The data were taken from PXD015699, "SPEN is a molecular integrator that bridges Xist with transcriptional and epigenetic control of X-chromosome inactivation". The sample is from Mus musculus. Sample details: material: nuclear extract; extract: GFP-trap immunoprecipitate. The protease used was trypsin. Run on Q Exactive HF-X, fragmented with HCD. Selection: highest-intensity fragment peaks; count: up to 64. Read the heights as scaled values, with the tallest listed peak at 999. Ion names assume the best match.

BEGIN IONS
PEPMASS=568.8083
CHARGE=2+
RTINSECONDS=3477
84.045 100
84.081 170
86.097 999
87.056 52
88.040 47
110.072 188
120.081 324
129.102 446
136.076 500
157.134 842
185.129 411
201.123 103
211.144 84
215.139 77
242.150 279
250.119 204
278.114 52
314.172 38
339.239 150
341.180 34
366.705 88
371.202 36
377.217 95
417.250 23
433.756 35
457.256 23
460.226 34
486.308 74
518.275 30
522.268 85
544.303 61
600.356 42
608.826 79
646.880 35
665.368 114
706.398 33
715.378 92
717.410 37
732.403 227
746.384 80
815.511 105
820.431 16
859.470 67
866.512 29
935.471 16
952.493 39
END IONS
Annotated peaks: 522.268: y4 | 732.403: y6 | 366.705: y6++ | 952.493: y8 | 185.129: b2 | 242.150: b3 | 715.378: y6-NH3 | 935.471: y8-NH3 | 157.134: a2 | 211.144: PL internal | 339.239: PLK internal | 486.308: PLKF internal | 84.081: immonium K-NH3 | 86.097: immonium L/I | 87.056: immonium N | 120.081: immonium F | 136.076: immonium Y
First choice: AIGYPLKFNN
Estimated probability: 90%
Elemental formula: C54H81N13O14
Calculated monoisotopic mass: 1135.6026 Da
Mass error: -0.5 ppm
Cleavages seen: 4 of 9
From protein: Myb/SANT-like DNA-binding domain-containing protein 2 (Msantd2, Q6NZR2)
Residues: 550-559
Species: Mus musculus
Observed mass: 1135.602 Da
Order taken from the database: A1-I2, P5-L6, K7-N10